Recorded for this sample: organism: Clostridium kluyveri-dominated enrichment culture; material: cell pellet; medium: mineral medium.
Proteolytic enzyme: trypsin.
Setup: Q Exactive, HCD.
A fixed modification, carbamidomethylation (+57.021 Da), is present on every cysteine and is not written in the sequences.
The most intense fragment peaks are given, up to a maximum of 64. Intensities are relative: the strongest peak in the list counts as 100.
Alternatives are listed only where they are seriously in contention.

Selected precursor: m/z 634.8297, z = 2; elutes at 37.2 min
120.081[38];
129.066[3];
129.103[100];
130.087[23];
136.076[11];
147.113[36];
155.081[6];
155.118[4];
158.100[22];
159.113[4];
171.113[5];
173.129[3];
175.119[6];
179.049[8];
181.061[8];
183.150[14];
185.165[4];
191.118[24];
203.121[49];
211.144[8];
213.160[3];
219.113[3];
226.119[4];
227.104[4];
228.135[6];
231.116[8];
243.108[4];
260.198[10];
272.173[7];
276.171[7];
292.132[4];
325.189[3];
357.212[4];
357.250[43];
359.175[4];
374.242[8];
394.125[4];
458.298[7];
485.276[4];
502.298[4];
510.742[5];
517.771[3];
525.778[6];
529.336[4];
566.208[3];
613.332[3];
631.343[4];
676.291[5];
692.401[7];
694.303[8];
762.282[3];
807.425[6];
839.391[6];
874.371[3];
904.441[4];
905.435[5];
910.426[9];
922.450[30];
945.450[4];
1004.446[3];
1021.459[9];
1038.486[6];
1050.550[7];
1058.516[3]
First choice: AFKDDYATPIK, probability 0.99
Modifications: none; Precursor mass error: -0.0 ppm; Intensity explained: 55%; Bonds covered: 9 of 10
Interpreted peaks: 120.081 is imm(F), 129.103 is y1-H2O+, 130.087 is y1-NH3+, 136.076 is imm(Y), 147.113 is y1+, 191.118 is a2+, 219.113 is b2+, 260.198 is y2+, 357.250 is y3+, 394.125 is internal-DDY, 458.298 is y4+, 525.778 is y9++, 529.336 is y5+, 692.401 is y6+, 807.425 is y7+, 904.441 is y8-H2O+, 905.435 is y8-NH3+, 922.450 is y8+, 1050.550 is y9+